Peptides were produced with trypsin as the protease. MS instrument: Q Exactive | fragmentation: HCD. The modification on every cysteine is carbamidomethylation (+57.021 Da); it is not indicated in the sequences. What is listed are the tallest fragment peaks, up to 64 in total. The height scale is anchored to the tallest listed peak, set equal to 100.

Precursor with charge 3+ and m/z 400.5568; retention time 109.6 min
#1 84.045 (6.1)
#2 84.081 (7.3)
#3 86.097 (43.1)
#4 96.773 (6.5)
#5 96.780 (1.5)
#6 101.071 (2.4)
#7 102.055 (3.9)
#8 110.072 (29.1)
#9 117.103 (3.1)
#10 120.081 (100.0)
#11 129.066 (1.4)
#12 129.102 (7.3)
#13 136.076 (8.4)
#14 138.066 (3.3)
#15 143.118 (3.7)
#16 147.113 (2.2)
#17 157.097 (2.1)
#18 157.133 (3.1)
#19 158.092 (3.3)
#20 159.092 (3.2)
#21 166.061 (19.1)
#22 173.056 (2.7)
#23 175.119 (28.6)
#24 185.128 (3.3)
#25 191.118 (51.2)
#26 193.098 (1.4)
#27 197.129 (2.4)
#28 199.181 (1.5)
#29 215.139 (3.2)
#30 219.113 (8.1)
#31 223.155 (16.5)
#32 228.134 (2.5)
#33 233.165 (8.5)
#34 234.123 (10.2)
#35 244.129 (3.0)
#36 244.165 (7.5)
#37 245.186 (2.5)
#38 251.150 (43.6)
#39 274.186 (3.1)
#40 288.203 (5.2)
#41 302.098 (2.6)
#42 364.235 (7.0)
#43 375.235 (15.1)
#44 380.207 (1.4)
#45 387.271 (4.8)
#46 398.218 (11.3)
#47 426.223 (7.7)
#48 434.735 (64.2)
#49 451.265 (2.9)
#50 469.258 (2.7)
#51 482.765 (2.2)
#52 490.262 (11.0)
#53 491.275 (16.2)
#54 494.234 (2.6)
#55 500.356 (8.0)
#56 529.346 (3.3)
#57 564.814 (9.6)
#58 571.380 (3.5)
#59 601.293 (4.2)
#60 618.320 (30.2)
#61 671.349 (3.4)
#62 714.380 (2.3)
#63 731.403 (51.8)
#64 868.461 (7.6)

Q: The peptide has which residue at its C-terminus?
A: Arginine (R).

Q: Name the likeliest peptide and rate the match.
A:
1. AFIHIQDTVR (confidence 99%)

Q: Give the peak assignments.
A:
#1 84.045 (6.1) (Q-17 immonium)
#2 84.081 (7.3) (?)
#3 86.097 (43.1) (L/I immonium)
#4 96.773 (6.5) (?)
#5 96.780 (1.5) (?)
#6 101.071 (2.4) (Q immonium)
#7 102.055 (3.9) (?)
#8 110.072 (29.1) (H immonium)
#9 117.103 (3.1) (?)
#10 120.081 (100.0) (F immonium)
#11 129.066 (1.4) (?)
#12 129.102 (7.3) (?)
#13 136.076 (8.4) (?)
#14 138.066 (3.3) (?)
#15 143.118 (3.7) (?)
#16 147.113 (2.2) (?)
#17 157.097 (2.1) (?)
#18 157.133 (3.1) (?)
#19 158.092 (3.3) (y1-17)
#20 159.092 (3.2) (?)
#21 166.061 (19.1) (?)
#22 173.056 (2.7) (?)
#23 175.119 (28.6) (y1)
#24 185.128 (3.3) (?)
#25 191.118 (51.2) (a2)
#26 193.098 (1.4) (?)
#27 197.129 (2.4) (?)
#28 199.181 (1.5) (?)
#29 215.139 (3.2) (?)
#30 219.113 (8.1) (b2)
#31 223.155 (16.5) (int. IH-28)
#32 228.134 (2.5) (?)
#33 233.165 (8.5) (?)
#34 234.123 (10.2) (?)
#35 244.129 (3.0) (?)
#36 244.165 (7.5) (?)
#37 245.186 (2.5) (?)
#38 251.150 (43.6) (int. IH)
#39 274.186 (3.1) (y2)
#40 288.203 (5.2) (?)
#41 302.098 (2.6) (?)
#42 364.235 (7.0) (int. IHI)
#43 375.235 (15.1) (y3)
#44 380.207 (1.4) (?)
#45 387.271 (4.8) (?)
#46 398.218 (11.3) (int. FIH)
#47 426.223 (7.7) (y7-17^2+)
#48 434.735 (64.2) (y7^2+)
#49 451.265 (2.9) (?)
#50 469.258 (2.7) (b4)
#51 482.765 (2.2) (y8-17^2+)
#52 490.262 (11.0) (y4)
#53 491.275 (16.2) (y8^2+)
#54 494.234 (2.6) (int. HIQD)
#55 500.356 (8.0) (?)
#56 529.346 (3.3) (?)
#57 564.814 (9.6) (y9^2+)
#58 571.380 (3.5) (?)
#59 601.293 (4.2) (y5-17)
#60 618.320 (30.2) (y5)
#61 671.349 (3.4) (?)
#62 714.380 (2.3) (y6-17)
#63 731.403 (51.8) (y6)
#64 868.461 (7.6) (y7)

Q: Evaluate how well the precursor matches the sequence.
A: The deviation from the calculated m/z of 400.5559 is +2.3 ppm.

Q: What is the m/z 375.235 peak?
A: m/z 375.235 corresponds to y3, i.e. the last 3 residues (TVR), charge 1+.